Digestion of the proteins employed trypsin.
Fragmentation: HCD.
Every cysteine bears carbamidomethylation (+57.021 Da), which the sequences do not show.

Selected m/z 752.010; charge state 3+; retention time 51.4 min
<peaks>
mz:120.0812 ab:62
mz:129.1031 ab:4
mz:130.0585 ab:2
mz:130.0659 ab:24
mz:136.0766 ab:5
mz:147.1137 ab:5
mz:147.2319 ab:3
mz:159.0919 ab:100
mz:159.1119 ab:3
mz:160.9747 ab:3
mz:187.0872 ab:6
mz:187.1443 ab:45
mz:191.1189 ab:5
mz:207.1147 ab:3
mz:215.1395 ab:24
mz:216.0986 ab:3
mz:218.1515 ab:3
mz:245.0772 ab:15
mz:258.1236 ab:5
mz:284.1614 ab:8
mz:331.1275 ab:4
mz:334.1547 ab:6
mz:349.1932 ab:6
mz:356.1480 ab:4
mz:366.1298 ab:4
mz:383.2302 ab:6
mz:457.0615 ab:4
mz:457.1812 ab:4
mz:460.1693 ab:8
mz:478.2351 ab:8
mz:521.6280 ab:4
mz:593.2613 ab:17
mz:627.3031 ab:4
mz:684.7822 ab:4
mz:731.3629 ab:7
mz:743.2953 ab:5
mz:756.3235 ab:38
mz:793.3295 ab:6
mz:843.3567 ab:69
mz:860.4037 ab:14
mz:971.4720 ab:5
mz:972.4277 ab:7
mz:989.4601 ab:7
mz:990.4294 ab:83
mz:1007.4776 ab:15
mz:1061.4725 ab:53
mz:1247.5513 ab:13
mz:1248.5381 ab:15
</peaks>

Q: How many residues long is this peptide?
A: The peptide is 19 residues long.

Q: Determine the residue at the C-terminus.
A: K (lysine).

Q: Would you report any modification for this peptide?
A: No, none.

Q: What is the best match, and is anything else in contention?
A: TLSVSQDEFWAFSYDEMAK (prob. 0.99)

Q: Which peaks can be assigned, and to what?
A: 147.1137: y1, 218.1515: y2, 349.1932: y3, 478.2351: y4, 593.2613: y5, 756.3235: y6, 843.3567: y7, 990.4294: y8, 1061.4725: y9, 1247.5513: y10, 215.1395: b2, 731.3629: b7, 860.4037: b8, 1007.4776: b9, 129.1031: y1-18, 972.4277: y8-18, 284.1614: b3-18, 383.2302: b4-18, 989.4601: b9-18, 187.1443: a2, 216.0986: SQ internal, 245.0772: DE internal, 258.1236: WA internal, 331.1275: SQD internal, 334.1547: FW internal, 366.1298: SYD internal, 460.1693: SQDE internal, 120.0812: immonium F, 136.0766: immonium Y, 159.0919: immonium W